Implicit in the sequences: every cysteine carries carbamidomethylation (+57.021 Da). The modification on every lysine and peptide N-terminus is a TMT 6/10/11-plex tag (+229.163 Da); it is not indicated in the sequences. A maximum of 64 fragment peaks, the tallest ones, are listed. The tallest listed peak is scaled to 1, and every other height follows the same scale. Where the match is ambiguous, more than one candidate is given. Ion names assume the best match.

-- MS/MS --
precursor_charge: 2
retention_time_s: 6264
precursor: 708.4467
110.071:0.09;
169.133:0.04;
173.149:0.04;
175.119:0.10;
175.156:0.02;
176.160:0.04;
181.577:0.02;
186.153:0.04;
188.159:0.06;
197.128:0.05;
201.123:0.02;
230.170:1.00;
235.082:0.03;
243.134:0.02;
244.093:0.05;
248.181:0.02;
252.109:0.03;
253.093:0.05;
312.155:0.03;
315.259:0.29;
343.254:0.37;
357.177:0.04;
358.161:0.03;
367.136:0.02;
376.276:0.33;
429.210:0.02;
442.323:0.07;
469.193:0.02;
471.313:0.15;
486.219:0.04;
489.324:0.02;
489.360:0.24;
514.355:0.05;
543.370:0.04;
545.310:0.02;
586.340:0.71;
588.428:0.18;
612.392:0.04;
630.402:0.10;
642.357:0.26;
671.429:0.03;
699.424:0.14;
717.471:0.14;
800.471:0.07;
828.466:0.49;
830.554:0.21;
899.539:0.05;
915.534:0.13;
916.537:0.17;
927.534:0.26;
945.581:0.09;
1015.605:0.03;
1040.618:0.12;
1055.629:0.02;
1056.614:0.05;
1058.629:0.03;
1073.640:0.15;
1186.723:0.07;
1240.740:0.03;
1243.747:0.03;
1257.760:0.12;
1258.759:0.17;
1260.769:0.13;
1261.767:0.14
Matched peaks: y1 at 376.276; y2 at 489.360; y3 at 588.428; y4 at 717.471; y5 at 830.554; y6 at 945.581; y7 at 1073.640; b1 at 343.254; b2 at 471.313; b3 at 586.340; b4 at 699.424; b5 at 828.466; b6 at 927.534; b7 at 1040.618; y7-H2O at 1055.629; y7-NH3 at 1056.614; a1 at 315.259; a4 at 671.429; a5 at 800.471; a6 at 899.539; internal IE at 243.134; internal QD at 244.093; internal QDI at 357.177; internal DIE at 358.161; internal QDIE at 486.219; tag ion at 230.170
ID: IQDIEVLK
Confidence: 99%
Elemental formula: C59[13C]8H116N12[15N]2O18; Calculated mass: 1414.8801 Da; Precursor mass error: -0.9 ppm; Share of listed intensity explained: 69%; Bonds covered: 7 of 7; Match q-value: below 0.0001; Source protein: Leucine-rich glioma-inactivated protein 1 (Lgi1, Q9JIA1); Protein's organism: Mus musculus; Order not fixed by the main ion series: none
Further peaks fit a co-eluting peptide: LVTSIGDVVNHDPVVGDR (3+, m/z 707.72): y1 at 175.119; b2 at 442.323; b3 at 543.370; b4 at 630.402; y6 at 642.357; b7 at 915.534

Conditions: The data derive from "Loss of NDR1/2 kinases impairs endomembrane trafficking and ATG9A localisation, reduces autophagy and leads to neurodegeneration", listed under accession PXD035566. The sample was prepared from Mus musculus. Sample conditions: strain: C57BL/6J background; material: hippocampus; time: postnatal day 20; extract: total proteome (phospho-enrichment flow-through), high-pH reversed-phase fraction; tmt mix: 5 control and 5 Ndr1/2 double knockout hippocampi; fraction: high-pH fraction 4. enzyme=trypsin. Spectra from Orbitrap Eclipse, fragmentation method HCD.